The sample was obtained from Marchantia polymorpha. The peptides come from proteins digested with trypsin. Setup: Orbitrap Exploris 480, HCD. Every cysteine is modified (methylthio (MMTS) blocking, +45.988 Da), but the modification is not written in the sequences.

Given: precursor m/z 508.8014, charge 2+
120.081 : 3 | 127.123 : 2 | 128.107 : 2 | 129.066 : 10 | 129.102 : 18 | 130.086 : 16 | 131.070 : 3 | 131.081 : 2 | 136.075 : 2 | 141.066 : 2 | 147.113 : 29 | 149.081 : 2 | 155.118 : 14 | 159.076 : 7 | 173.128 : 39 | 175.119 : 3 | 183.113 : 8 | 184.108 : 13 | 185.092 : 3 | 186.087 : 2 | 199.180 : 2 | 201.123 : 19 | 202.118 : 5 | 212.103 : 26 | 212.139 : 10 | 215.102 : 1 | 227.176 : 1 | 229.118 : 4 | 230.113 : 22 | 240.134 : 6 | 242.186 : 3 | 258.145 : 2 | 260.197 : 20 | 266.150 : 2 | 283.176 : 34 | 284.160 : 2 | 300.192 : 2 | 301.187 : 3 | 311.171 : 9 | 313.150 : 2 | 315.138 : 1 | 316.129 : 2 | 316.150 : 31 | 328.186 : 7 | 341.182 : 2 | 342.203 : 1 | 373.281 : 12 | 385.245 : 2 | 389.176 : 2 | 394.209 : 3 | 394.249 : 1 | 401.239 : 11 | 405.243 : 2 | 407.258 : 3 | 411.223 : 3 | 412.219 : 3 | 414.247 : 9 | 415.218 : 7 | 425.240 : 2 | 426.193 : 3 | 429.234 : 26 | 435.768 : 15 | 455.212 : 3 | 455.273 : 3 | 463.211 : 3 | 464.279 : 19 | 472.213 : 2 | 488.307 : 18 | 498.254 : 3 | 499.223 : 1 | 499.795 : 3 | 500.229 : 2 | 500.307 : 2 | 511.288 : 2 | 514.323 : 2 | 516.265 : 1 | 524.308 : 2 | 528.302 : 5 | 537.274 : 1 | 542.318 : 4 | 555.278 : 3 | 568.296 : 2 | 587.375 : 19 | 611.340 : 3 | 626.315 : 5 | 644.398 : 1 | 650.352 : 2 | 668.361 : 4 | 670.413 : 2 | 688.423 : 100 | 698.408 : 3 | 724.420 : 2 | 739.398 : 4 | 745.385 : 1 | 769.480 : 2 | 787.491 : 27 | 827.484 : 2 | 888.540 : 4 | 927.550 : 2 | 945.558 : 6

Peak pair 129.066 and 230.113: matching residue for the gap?
It works out to 101.047, which fits threonine (T) (residue mass 101.048).

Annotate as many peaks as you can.
147.113  y1+ +K
260.197  y2+ +I
373.281  y3+ +I
488.307  y4+ +D
587.375  y5+ +V
688.423  y6+ +T
787.491  y7+ +V
394.249  y7++
888.540  y8+ +T
945.558  y9+ +G
129.066  b2+ +AG
230.113  b3+ +T
129.102  y1-H2O+
130.086  y1-NH3+
242.186  y2-H2O+
670.413  y6-H2O+
769.480  y7-H2O+
385.245  y7-H2O++
435.768  y8-H2O++
927.550  y9-H2O+
464.279  y9-H2O++
212.103  b3-H2O+
311.171  b4-H2O+
412.219  b5-H2O+
511.288  b6-H2O+
626.315  b7-H2O+
739.398  b8-H2O+
202.118  a3+
499.795  parent-H2O++
131.081  int. GT-CO
141.066  int. GT-H2O
159.076  int. GT
173.128  int. TV-CO
183.113  int. TV-H2O
199.180  int. II-CO
201.123  int. TV
215.102  int. VD
227.176  int. II
229.118  int. DI
240.134  int. GTV-H2O
258.145  int. GTV
300.192  int. VTV
316.150  int. TVD
328.186  int. VDI
342.203  int. DII
401.239  int. TVTV
415.218  int. VTVD
429.234  int. TVDI

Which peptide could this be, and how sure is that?
#1 AGTVTVDIIK (prob. 99%)

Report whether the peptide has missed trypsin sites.
None present.

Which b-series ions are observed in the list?
b2 and b3.

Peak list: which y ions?
y1, y2, y3, y4, y5, y6, y7, y8 and y9.